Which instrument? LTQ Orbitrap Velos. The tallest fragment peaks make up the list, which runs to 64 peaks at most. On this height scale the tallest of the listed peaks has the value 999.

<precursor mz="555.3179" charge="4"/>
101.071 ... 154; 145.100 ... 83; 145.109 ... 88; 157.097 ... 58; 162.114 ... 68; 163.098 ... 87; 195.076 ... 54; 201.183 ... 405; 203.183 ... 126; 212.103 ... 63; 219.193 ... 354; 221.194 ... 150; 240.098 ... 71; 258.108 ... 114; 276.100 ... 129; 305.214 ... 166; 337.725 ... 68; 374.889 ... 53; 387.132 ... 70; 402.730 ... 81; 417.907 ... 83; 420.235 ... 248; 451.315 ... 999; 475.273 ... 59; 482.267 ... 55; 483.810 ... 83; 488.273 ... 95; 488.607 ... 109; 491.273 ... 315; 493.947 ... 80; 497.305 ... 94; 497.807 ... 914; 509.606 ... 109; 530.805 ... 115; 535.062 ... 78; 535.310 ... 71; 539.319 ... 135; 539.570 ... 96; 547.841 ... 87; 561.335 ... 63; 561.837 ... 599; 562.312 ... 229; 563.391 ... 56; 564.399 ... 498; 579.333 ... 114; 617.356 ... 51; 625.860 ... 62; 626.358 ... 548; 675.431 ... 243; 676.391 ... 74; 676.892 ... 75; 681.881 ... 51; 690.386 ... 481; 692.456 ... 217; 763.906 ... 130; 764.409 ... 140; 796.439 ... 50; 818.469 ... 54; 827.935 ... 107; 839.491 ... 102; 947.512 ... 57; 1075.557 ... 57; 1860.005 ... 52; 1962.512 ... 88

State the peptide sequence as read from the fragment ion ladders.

A neutral mass of 2217.242 Da follows from the precursor at m/z 555.3179 with charge 4+.

Series: y; read from: C-terminus; start: water plus a proton (19.018):
y1 451.315: +432.297 = K(+304.21)
y2 564.399: +113.084 = L/I
y3 692.456: +128.057 = Q
y4 839.491: +147.035 = M(+15.99)
Between the last y ion and the whole peptide (MH+): 1378.76 = a gap that this step does not resolve

b series (read from the N-terminus; start 1.007, a proton):
b1 420.235: +419.228 = D with the terminal +304.21
b2 491.273: +71.038 = A
b3 562.312: +71.039 = A

Given the precursor mass, the b ion at 562.312 and the y ion at 839.491 break bonds that are 817.45 apart: a gap that this step does not resolve

These steps get as far as [iTRAQ8plex]-DAA[gap 817.45]M[Oxidation]QLK[iTRAQ8plex], leaving the gaps open. I and L are not distinguished.

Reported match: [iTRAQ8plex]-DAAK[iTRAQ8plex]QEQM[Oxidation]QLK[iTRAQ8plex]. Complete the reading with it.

K[iTRAQ8plex]QEQ accounts for the 817.45 gap (calc. 817.460).
The peptide's calculated mass is 2217.256 Da.

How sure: very strong, 99%
Peak assignments: 101.07 Imm-Q, 240.10 internal QE-H2O, 258.11 internal QE, 276.10 internal QM[Oxidation], 305.21 intact tag, 420.24 b1, 451.32 y1, 491.27 b2, 497.81 b4^2+, 539.32 parent-CH4SO^4+, 539.57 parent-CH4SO^4+ 13C, 561.84 b5^2+, 562.31 b3, 564.40 y2, 617.36 b6-H2O^2+, 626.36 b6^2+, 675.43 y3-NH3, 690.39 b7^2+, 692.46 y3, 763.91 b8^2+, 764.41 b8^2+ 13C, 818.47 internal K[iTRAQ8plex]QEQ, 827.94 b9^2+, 839.49 y4